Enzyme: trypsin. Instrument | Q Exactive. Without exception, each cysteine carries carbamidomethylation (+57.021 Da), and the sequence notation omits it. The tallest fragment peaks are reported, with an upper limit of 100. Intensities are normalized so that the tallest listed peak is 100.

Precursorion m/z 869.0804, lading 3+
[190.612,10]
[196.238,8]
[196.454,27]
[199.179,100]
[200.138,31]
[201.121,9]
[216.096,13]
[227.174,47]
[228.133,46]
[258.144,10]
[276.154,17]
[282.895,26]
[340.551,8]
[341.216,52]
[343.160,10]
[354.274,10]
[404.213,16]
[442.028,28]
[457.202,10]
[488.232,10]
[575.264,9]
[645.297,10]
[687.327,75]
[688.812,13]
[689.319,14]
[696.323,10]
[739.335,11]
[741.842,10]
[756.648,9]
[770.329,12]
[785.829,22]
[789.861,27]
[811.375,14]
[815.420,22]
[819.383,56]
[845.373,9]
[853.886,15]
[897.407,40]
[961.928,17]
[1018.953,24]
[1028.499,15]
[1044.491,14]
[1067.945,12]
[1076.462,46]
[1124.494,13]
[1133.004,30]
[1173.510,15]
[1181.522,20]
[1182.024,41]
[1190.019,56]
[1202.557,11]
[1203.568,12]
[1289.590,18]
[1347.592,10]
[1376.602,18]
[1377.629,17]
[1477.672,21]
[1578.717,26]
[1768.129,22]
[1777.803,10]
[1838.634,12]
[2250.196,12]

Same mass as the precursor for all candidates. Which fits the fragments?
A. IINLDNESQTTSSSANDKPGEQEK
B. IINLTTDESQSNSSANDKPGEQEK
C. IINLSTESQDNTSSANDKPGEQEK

It's A: IINLDNESQTTSSSANDKPGEQEK.

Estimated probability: 99%
Peak labels: 199.179 [a2], 687.327 [y6], 1190.019 [y22^2], 341.216 [b3], 227.174 [b2], 1076.462 [y20^2], 228.133 [int(IN)], 897.407 [y17^2], 200.138 [int(IN-CO)], 1133.004 [y21^2], 789.861 [y15^2], 1578.717 [y15], 1018.953 [y19^2], 815.420 [y7], 1477.672 [y14], 1289.590 [y12], 961.928 [y18^2], 276.154 [y2], 404.213 [y3], 853.886 [y16^2], 1044.491 [y9], 689.319 [y13^2 13C], 216.096 [int(SQ)], 1124.494 [y21-NH3^2], 688.812 [y13^2], 1203.568 [y11 13C], 1067.945 [y20-NH3^2], 1202.557 [y11], 739.335 [y14^2], 457.202 [int(NLDN)], 343.160 [int(NLD)], 645.297 [y12^2], 258.144 [y2-H2O], 845.373 [y16-NH3^2]